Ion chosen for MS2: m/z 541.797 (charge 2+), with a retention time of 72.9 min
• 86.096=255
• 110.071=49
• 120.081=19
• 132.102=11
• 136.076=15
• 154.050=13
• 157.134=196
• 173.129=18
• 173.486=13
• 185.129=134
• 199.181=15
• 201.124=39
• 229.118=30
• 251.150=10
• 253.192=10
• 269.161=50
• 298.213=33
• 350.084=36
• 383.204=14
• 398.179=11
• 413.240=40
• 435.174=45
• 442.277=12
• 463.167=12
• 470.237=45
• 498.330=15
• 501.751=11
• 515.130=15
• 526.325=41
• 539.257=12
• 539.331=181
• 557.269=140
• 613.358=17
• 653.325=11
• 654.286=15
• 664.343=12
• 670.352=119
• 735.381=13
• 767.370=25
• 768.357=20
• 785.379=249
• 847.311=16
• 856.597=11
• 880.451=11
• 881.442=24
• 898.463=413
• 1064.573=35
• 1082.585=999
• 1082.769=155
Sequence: ALLDLSSNHL
Chance of being right: 99%
PTMs: none; Chemical formula: C47H79N13O16; Calculated monoisotopic mass: 1081.5768 Da; Share of listed intensity explained: 82%; Bond coverage: 8 of 9; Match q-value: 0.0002; Organism: Homo sapiens
Fragment ions: 86.096 -> immonium L/I, 110.071 -> immonium H, 132.102 -> y1, 157.134 -> a2, 173.129 -> internal-LS-CO, 185.129 -> b2, 201.124 -> internal-LS, 229.118 -> internal-LD, 251.150 -> y2-H2O, 269.161 -> y2, 298.213 -> b3, 383.204 -> y3, 413.240 -> b4, 470.237 -> y4, 498.330 -> a5, 526.325 -> b5, 539.257 -> y5-H2O, 557.269 -> y5, 613.358 -> b6, 653.325 -> y6-NH3, 670.352 -> y6, 767.370 -> y7-H2O, 768.357 -> y7-NH3, 785.379 -> y7, 880.451 -> y8-H2O, 881.442 -> y8-NH3, 898.463 -> y8, 1082.585 -> p

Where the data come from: The sample was prepared from Homo sapiens. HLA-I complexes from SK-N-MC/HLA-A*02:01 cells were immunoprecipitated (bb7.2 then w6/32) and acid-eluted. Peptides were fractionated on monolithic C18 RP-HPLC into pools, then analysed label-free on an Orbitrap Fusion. The peptides went into the measurement without being digested by a protease. Instrument for these spectra: Orbitrap Fusion.